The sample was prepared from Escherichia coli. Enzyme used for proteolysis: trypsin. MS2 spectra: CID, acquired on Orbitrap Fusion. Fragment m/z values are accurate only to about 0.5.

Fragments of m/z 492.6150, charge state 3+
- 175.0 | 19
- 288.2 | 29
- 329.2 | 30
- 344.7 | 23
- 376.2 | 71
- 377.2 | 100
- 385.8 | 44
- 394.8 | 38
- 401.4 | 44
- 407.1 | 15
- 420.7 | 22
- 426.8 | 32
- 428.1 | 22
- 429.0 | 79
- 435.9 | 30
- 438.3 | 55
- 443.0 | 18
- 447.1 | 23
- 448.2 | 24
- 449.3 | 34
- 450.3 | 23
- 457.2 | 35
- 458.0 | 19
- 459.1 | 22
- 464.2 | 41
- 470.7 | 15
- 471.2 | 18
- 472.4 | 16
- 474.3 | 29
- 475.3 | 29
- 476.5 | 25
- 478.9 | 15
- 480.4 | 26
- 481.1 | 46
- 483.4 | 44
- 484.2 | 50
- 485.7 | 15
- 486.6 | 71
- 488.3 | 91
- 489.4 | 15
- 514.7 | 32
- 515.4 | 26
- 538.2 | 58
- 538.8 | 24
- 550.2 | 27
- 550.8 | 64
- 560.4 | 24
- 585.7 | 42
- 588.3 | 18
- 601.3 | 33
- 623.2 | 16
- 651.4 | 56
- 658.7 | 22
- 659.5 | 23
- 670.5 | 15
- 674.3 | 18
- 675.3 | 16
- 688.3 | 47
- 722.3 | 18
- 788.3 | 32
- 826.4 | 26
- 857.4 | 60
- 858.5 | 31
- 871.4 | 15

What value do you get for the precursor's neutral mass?
In daltons, 1474.823, from (m/z − 1.00728) × 3.

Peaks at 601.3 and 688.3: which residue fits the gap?
The difference is 87.0, which corresponds to serine (S), residue mass 87.0.

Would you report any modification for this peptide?
Yes. To report: a TMT 6/10/11-plex tag on the N-terminus.

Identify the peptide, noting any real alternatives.
[TMT6plex]-DNESLSLSILR [confident, 99%]

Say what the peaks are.
175.0 = y1 +R; 288.2 = y2 +L; 488.3 = y4 +SI; 601.3 = y5 +L; 688.3 = y6 +S; 344.7 = y6^2+; 401.4 = y7^2+ +L; 459.1 = b2 +[TMT6plex]-DN; 588.3 = b3 +E; 788.3 = b5 +SL; 394.8 = b5^2+; 438.3 = b6^2+ +S; 538.2 = b8^2+ +LS; 651.4 = b10^2+ +IL; 471.2 = y4-NH3; 385.8 = b5-H2O^2+; 485.7 = b7-H2O^2+; 585.7 = b9-H2O^2+; 486.6 = precursor-H2O^3+; 489.4 = y4 isotope

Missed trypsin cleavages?
No missed sites.